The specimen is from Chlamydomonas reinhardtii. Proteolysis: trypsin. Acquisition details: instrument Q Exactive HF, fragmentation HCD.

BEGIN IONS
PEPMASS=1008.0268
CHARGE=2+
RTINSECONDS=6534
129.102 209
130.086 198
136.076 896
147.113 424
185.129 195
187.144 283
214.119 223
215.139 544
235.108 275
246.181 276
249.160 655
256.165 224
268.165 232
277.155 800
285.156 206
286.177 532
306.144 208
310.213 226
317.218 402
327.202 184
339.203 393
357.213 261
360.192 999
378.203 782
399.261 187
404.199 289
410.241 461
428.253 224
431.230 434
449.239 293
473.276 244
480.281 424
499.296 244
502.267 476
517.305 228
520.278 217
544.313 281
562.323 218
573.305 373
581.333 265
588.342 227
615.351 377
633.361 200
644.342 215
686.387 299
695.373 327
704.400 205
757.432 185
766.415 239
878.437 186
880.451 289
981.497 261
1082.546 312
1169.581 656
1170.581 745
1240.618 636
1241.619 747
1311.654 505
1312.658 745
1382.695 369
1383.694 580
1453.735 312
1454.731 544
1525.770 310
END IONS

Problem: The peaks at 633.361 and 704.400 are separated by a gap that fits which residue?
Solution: Measured gap 71.039 versus residue mass 71.037: a match to alanine (A).

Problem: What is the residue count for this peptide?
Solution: Number of residues: 20.

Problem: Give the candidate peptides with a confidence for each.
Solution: YLTLAAAAASTTNANTYAVK
Match confidence: very high, 99%

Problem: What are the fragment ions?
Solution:
129.102 → y(1)-H2O
130.086 → y(1)-NH3
136.076 → imm Y
147.113 → y(1)
185.129 → internal-LA
187.144 → internal-LT-CO
214.119 → internal-AAA
215.139 → internal-LT
235.108 → internal-YA
246.181 → y(2)
249.160 → a(2)
256.165 → internal-LAA
268.165 → internal-TLA-H2O
277.155 → b(2)
285.156 → internal-AAAA
286.177 → internal-TLA
317.218 → y(3)
327.202 → internal-LAAA
357.213 → internal-TLAA
360.192 → b(3)-H2O
378.203 → b(3)
399.261 → internal-LTLA
473.276 → b(4)-H2O
480.281 → y(4)
544.313 → b(5)-H2O
562.323 → b(5)
581.333 → y(5)
615.351 → b(6)-H2O
633.361 → b(6)
686.387 → b(7)-H2O
695.373 → y(6)
704.400 → b(7)
766.415 → y(7)
880.451 → y(8)
981.497 → y(9)
1082.546 → y(10)
1169.581 → y(11)
1170.581 → y(11) iso1
1240.618 → y(12)
1241.619 → y(12) iso1
1311.654 → y(13)
1312.658 → y(13) iso1
1382.695 → y(14)
1383.694 → y(14) iso1
1453.735 → y(15)
1454.731 → y(15) iso1

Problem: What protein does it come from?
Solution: Uncharacterized protein (CHLRE_09g392867v5, A0A2K3DCH9), residues 2307 to 2326; the same sequence is also encoded elsewhere (other genes: 1).

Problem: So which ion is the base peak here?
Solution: m/z 360.192, ion b(3)-H2O, the first 3 residues (YLT), charge 1+ after loss of water.

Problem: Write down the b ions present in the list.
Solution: b2, b3, b5, b6 and b7.